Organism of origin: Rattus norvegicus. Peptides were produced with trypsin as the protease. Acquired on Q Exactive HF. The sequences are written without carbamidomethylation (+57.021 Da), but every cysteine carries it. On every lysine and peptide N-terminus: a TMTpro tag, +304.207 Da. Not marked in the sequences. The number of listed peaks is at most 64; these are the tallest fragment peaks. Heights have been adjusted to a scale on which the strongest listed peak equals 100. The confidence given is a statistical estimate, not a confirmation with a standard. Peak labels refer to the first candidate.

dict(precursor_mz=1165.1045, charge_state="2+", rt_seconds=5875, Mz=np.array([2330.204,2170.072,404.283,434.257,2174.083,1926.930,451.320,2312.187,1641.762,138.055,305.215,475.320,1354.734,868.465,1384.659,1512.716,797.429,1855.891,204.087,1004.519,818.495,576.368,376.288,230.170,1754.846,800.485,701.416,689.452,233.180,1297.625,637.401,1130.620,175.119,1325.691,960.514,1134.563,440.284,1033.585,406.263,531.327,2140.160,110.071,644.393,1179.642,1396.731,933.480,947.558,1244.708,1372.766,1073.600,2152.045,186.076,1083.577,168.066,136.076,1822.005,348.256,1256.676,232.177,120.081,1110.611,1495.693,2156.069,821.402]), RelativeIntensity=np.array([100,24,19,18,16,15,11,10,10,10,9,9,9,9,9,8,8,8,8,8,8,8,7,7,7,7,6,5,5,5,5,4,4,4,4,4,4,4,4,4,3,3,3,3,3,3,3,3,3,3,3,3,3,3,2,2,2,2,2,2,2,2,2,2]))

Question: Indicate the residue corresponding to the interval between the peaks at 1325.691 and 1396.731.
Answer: The spacing of 71.040 matches alanine (A), whose residue mass is 71.037.

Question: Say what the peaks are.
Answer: 404.283 [b1], 305.215 [whole tag], 475.320 [b2], 1004.519 [y9], 818.495 [b5], 576.368 [b3], 376.288 [a1], 800.485 [b5-H2O], 689.452 [b4], 175.119 [y1], 1325.691 [b9], 1033.585 [b7], 531.327 [y5], 1396.731 [b10], 933.480 [y8], 136.076 [imm(Y)]

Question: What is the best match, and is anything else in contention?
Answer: VATLEQSYEALCELAATR - very strong, 99%

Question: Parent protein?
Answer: Spectrin beta chain, non-erythrocytic 2 (Sptbn2, Q9QWN8), residues 616 to 633.

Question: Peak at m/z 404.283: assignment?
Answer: The signal at m/z 404.283 is annotated b1: the first residue (V), charge 1+.

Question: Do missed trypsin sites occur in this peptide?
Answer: No.